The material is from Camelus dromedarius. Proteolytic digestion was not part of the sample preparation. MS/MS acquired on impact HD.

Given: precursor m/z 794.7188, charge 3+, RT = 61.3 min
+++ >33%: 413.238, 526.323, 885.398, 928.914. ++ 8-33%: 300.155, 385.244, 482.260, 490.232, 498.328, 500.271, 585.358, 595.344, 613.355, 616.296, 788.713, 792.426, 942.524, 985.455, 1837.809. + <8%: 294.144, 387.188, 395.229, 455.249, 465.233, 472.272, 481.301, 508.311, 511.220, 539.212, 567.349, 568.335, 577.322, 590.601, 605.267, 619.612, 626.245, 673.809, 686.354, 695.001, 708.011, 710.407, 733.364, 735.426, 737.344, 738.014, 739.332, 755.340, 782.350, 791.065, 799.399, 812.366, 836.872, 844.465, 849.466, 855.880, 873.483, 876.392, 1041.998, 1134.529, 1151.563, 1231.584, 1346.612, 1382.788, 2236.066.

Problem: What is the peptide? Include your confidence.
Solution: LGELLSPYYDPSQWKSSHFQ
Confidence: almost certain, 99%

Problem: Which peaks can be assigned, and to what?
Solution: 294.14 = y(2); 300.16 = b(3); 385.24 = a(4); 395.23 = b(4)-18; 413.24 = b(4); 498.33 = a(5); 508.31 = b(5)-18; 511.22 = SPYY internal; 526.32 = b(5); 539.21 = PYYD internal; 585.36 = a(6); 595.34 = b(6)-18; 605.27 = y(5); 613.36 = b(6); 616.30 = y(10)^2; 673.81 = y(11)^2; 695.00 = y(17)^3; 710.41 = b(7); 733.36 = y(6); 738.01 = y(18)^3; 755.34 = y(12)^2; 788.71 = p-18^3; 836.87 = y(13)^2; 876.39 = y(14)-18^2; 885.40 = y(14)^2; 928.91 = y(15)^2; 985.46 = y(16)^2; 1042.00 = y(17)^2; 1134.53 = y(9); 1151.56 = b(10); 1231.58 = y(10); 1346.61 = y(11); 2236.07 = b(19)